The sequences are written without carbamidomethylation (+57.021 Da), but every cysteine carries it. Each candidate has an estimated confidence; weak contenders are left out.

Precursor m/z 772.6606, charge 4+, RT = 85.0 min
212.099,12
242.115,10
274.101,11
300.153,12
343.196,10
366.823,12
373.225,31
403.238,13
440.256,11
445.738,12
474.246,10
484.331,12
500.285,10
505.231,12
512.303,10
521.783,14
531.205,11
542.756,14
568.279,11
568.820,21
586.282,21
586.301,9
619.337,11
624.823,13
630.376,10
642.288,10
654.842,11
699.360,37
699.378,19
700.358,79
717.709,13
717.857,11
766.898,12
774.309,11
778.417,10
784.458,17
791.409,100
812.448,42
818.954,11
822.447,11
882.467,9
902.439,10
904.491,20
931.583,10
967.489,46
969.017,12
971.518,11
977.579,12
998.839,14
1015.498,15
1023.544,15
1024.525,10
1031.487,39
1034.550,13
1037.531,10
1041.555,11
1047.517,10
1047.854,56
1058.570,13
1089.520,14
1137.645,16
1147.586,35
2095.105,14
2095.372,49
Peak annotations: {"y7": 791.409, "y8 +I": 904.491, "y11 +GGE": 1147.586, "y14++ +EAS": 717.857, "y19++": 967.489, "b7": 586.282, "b8 +L": 699.360, "b9 +L": 812.448, "b11 +QT": 1041.555, "b7-H2O": 568.279, "b11-H2O": 1023.544, "b11-NH3": 1024.525, "a9": 784.458, "int VEA": 300.153, "int LQT": 343.196, "int PGFVV": 500.285}
Possible identities:
1. APSSTAALLQTIPGFVVEASGGEIGNNLFAR: strong, 90%
Modified residues: none
Precursor mass error: +3.1 ppm

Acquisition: organism=Flavobacterium johnsoniae. Conditions of this sample: medium: CYE medium. Protein digestion was performed with trypsin. Spectrometer: timsTOF Pro.